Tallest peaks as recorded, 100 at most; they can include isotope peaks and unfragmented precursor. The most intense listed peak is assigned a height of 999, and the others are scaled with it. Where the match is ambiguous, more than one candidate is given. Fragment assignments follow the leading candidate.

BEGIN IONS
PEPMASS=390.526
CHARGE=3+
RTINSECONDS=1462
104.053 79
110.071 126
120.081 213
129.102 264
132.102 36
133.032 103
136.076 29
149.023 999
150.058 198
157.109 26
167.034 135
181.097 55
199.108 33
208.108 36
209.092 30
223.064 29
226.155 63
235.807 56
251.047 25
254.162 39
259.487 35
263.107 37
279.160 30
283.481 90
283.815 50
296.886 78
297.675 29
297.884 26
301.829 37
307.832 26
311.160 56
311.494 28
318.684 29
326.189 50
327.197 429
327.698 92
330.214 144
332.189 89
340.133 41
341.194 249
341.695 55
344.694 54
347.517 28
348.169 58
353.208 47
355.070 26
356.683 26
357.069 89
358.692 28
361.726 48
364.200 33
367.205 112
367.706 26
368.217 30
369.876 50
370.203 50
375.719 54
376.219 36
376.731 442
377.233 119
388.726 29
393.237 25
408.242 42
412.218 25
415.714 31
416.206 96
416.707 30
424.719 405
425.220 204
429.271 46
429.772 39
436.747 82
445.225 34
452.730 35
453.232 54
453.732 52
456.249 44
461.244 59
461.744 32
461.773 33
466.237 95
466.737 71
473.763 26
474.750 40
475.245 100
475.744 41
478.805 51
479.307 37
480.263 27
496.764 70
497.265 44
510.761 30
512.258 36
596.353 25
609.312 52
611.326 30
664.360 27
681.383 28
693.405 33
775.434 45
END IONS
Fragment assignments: y1 +M = 150.058 | b2 +RP = 254.162 | b5^2 +RWH = 367.205 | b6^2 +D = 424.719 | b7^2 +T = 475.245 | b8^2 +A = 510.761 | b3-NH3 = 393.237 | b5-NH3^2 = 358.692 | b6-H2O^2 = 415.714 | b6-NH3^2 = 416.206 | b7-H2O^2 = 466.237 | immonium M = 104.053 | immonium H = 110.071 | b5^2 M+1 = 367.706 | b6-NH3^2 M+1 = 416.707 | b6^2 M+1 = 425.220 | b7-H2O^2 M+1 = 466.737 | b7^2 M+1 = 475.744
Rank 1: RPRWHDTAM [0.99]
Modifications: none; Intensity explained: 22%; Protein: Protein LMBR1L (LMBR1L, Q6UX01); Position in protein: 381-389; Organism: Homo sapiens; Residues the ladder does not order: R1-P2, R3-H5

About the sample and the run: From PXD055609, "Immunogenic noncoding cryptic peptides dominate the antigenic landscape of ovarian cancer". Source species: Homo sapiens. Digestion protocol: none (no protease). For these measurements the instrument was Orbitrap Eclipse and fragmentation was done by HCD.